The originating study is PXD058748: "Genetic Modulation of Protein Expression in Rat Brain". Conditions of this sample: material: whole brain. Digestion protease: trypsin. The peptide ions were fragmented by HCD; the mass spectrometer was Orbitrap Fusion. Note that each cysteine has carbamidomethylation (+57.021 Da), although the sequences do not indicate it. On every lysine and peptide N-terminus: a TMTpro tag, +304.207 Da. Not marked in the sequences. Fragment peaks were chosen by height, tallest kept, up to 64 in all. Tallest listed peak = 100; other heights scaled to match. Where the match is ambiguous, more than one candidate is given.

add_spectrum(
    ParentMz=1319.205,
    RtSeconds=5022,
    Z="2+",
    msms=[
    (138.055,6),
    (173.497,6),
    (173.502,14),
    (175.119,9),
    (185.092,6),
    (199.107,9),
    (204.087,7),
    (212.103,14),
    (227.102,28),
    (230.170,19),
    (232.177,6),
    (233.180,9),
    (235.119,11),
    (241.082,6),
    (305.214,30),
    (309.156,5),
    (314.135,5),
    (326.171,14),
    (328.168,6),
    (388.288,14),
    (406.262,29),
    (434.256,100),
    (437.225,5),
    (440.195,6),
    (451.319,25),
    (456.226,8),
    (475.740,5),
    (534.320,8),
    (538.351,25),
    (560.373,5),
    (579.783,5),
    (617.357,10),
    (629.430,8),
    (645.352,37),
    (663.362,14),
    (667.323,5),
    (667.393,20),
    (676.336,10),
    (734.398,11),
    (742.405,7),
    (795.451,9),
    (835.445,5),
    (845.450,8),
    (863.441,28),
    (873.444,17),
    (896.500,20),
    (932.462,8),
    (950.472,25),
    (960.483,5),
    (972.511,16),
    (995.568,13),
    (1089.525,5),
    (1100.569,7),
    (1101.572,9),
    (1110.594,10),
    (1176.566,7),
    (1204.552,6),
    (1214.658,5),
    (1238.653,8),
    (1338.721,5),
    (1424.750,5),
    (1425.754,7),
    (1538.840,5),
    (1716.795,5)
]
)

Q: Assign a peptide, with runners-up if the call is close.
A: EPNPMVQLSVQDVTQESK (very strong, 99%)

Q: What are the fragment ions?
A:
ion	m/z
b1	434.256
b3	645.352
tag ion	305.214
a1	406.262
y1	451.319
y2	538.351
y3	667.393
y5	896.500
b5	873.444
b6	972.511
internal PN	212.103
y6	995.568
a3	617.357
y7	1110.594
b7 13C	1101.572
y4	795.451
internal PMVQ	456.226
y8	1238.653
a5	845.450
y10 13C	1425.754
b7	1100.569
b4	742.405
internal PNPM	440.195
internal PMV	328.168
internal PNPMVQ	667.323
internal PNP	309.156
y10	1424.750